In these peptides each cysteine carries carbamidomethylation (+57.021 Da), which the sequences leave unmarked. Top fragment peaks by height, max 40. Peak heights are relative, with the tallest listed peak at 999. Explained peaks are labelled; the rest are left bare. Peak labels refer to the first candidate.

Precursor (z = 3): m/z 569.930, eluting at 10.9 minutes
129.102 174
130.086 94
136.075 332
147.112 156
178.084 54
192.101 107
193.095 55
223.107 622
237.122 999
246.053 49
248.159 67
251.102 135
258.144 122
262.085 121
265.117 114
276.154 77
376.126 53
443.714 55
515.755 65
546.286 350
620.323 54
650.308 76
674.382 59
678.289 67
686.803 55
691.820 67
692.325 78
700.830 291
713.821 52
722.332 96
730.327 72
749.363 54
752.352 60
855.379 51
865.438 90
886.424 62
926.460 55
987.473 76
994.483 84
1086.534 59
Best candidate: unassigned

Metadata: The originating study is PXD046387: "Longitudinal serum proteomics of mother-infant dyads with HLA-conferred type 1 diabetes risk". Organism: Homo sapiens. Conditions of this sample: material: cord blood serum; clinical group: HLA-conferred type 1 diabetes risk; time: birth. Protease for the digest: trypsin. Mass spectrometer: Q Exactive HF. Fragmentation method: HCD.